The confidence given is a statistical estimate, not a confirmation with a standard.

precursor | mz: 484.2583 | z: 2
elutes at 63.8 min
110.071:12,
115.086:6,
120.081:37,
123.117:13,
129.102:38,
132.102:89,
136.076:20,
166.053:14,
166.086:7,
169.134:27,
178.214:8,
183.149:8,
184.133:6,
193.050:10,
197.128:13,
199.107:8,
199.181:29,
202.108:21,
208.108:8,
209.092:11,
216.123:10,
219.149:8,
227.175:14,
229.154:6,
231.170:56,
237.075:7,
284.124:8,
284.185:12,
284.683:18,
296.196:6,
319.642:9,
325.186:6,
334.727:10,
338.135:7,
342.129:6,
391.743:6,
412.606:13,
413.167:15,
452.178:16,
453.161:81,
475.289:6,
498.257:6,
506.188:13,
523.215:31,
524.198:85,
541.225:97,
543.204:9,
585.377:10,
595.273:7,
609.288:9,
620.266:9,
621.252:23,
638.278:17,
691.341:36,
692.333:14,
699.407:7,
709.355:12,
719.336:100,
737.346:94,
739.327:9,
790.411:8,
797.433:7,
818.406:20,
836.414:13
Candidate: QPEDAPVVL
Probability correct: 0.99
Modified residues: none
Elemental formula: C43H70N10O15
Calculated mass: 966.5022 Da
Explained intensity: 63%
Source protein: Probable serine carboxypeptidase CPVL (CPVL, Q9H3G5)
Taxon: Homo sapiens
Measured neutral mass: 966.502 Da
Order not shown by the fragments: Q1-A5
Explained peaks: 132.10: y1; 169.13: int. PV-CO; 197.13: int. PV; 208.11: b2-H2O; 209.09: b2-NH3; 231.17: y2; 284.12: int. DAP; 296.20: int. PVV; 338.14: b3-NH3; 342.13: int. PED; 413.17: int. PEDA; 452.18: b4-H2O; 453.16: b4-NH3; 523.22: b5-H2O; 524.20: b5-NH3; 541.23: b5; 609.29: int. PEDAPV; 620.27: b6-H2O; 621.25: b6-NH3; 638.28: b6; 709.36: a7; 719.34: b7-H2O; 737.35: b7; 818.41: b8-H2O; 836.41: b8

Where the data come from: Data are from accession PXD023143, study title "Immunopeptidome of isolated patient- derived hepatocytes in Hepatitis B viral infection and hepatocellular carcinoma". The sample analysed here came from Homo sapiens. Experimental condition: extract: HLA-I bound peptides (immunoprecipitation). The peptides were measured without protease digestion. Spectra from Orbitrap Fusion Lumos, fragmentation method HCD.